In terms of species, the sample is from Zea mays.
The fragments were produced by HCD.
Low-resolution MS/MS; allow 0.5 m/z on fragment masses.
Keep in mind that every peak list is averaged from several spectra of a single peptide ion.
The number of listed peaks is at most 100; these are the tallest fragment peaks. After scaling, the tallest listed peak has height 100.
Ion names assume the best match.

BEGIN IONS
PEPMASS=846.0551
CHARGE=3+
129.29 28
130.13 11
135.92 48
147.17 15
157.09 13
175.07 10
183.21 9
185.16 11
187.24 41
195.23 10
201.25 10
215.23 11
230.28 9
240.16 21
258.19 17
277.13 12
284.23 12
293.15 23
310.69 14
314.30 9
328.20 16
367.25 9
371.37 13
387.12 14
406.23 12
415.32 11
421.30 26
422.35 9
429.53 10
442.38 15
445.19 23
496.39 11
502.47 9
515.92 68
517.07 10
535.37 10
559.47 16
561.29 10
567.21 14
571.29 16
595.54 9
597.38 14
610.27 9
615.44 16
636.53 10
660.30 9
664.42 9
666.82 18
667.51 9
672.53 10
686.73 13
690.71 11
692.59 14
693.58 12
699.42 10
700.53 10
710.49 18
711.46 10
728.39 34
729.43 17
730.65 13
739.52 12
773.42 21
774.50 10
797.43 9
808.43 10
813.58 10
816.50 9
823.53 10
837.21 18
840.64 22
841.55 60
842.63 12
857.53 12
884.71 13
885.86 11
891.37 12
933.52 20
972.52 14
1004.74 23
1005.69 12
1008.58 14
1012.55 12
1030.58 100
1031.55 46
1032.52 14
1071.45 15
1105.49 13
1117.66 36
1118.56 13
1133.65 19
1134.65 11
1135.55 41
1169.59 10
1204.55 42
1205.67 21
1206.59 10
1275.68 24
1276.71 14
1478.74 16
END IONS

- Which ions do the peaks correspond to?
  147.17: y1, 183.21: a2, 284.23: y2, 371.37: y3, 442.38: y4, 515.92: y9(2+), 559.47: y10(2+), 571.29: y5, 597.38: b6-H2O, 615.44: b6, 672.53: y6, 710.49: b13(2+) or b7-H2O, 728.39: b7, 729.43: b7+i, 773.42: y7, 774.50: y7+i, 813.58: a8, 823.53: b8-H2O, 841.55: b8, 842.63: b8+i, 933.52: y8, 1012.55: y9-H2O, 1030.58: y9, 1031.55: y9+i, 1117.66: y10, 1118.56: y10+i, 1133.65: b10, 1134.65: b10+i, 1204.55: y11, 1205.67: y11+i, 1275.68: y12, 1276.71: y12+i

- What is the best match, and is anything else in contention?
  LPDDSSLLYEQASSPC(cam)TTEASHK
Confidence: secure

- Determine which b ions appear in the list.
  b6, b7, b8 and b10.

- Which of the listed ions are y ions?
  y1, y2, y3, y4, y5, y6, y7, y8, y9, y10, y11 and y12.

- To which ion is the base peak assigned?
  Identity of m/z 1030.58: y9 - the last 9 residues (PCTTEASHK), charge 1+.

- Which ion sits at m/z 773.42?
  The signal at m/z 773.42 is annotated y7: the last 7 residues (TTEASHK), charge 1+.